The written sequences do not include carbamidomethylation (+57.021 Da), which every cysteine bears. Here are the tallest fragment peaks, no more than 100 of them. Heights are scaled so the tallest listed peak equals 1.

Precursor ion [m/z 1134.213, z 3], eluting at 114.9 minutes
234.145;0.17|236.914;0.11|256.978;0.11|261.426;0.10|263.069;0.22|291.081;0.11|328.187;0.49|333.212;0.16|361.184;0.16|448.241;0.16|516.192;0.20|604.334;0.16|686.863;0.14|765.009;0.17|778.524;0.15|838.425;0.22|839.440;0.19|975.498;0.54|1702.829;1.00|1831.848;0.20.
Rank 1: VIDM[+15.9949]SSGYLNLNFVEPSSEDIVHSFGVDVSK
Chance of being right: 90%
Could also be: none in contention
Modifications: oxidation on M4
Elemental formula: C150H230N36O52S
Share of listed intensity explained: 81%
Bonds covered: 9 of 30
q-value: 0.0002
From protein: Neuraminyllactose-binding hemagglutinin (F7218_05985, A0A7K1P149)
Residues: 145-175
Labelled peaks: 234.15 (y2), 333.21 (y3), 448.24 (y4), 604.33 (y6), 838.43 (y8), 975.50 (y9), 1702.83 (y16), 1831.85 (y17), 328.19 (b3), 263.07 (internal DM[+15.9949]), 361.18 (internal NFV), 516.19 (internal PSSED), 839.44 (y8 isotope)

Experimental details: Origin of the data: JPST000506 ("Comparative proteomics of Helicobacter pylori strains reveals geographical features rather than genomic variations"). Experimental condition: organism: Helicobacter pylori. Digestion enzyme: trypsin.